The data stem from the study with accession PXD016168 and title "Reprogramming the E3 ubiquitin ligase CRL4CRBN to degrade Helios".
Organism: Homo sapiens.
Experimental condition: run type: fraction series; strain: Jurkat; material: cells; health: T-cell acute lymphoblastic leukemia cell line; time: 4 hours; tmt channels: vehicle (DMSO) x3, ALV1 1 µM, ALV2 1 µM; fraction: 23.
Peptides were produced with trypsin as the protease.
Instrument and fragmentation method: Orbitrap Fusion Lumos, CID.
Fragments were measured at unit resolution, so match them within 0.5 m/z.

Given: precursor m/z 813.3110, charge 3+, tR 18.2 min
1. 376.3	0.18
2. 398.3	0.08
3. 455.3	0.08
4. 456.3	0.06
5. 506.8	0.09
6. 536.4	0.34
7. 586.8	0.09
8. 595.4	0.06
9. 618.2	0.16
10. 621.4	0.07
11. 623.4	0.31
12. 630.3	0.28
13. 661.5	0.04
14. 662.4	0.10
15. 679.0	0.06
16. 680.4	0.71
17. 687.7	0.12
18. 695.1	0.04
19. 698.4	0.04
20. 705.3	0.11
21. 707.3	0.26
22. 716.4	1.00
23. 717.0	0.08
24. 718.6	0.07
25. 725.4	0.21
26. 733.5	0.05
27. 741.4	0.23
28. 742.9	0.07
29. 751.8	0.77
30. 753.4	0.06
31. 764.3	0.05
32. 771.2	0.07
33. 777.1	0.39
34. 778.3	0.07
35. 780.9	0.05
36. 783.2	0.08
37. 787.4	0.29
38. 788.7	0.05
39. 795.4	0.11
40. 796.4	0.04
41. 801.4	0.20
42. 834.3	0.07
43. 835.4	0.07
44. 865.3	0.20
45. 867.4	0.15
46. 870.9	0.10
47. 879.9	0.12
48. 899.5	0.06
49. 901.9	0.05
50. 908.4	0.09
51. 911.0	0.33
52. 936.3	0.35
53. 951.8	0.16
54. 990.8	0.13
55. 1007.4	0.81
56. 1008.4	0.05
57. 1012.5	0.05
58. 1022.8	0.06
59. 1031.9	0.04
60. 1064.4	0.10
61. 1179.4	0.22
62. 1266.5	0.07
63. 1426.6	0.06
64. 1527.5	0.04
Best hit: MDPNC[+57.0215]SC[+57.0215]AAGDSC[+57.0215]TC[+57.0215]AGSC[+57.0215]K[+229.1629]
Assignment confidence: near certain
Elemental formula: C87[13C]4H149N28[15N]O37S6; Calculated mass: 2436.9098 Da; Intensity explained: 78%; Backbone bonds with an ion: 15 of 19; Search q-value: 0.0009; Taxon: Homo sapiens; Precursor neutral mass: 2436.911 Da
Explained peaks: 376.3 = y1 | 506.8 = y7++ | 536.4 = y2 | 586.8 = y8++ | 618.2 = b5 | 623.4 = y3 | 630.3 = y9++ | 662.4 = y4-H2O | 679.0 = y10-H2O++ | 680.4 = y4 | 687.7 = y10++ | 705.3 = b6 | 707.3 = y11-H2O++ | 716.4 = y11++ | 733.5 = y5-H2O | 742.9 = y12-H2O++ | 751.8 = y12++ | 764.3 = b14++ | 787.4 = y13++ | 865.3 = b7 | 867.4 = y14++ | 870.9 = b16-H2O++ | 879.9 = b16++ | 899.5 = b17-H2O++ | 901.9 = y15-H2O++ | 908.4 = b17++ or a8 | 911.0 = y15++ | 936.3 = b8 | 951.8 = b18++ | 990.8 = y16++ | 1007.4 = b9 | 1008.4 = b9 isotope | 1012.5 = y7 | 1022.8 = b19-H2O++ | 1031.9 = b19++ | 1064.4 = b10 | 1179.4 = b11 | 1266.5 = b12 | 1426.6 = b13 | 1527.5 = b14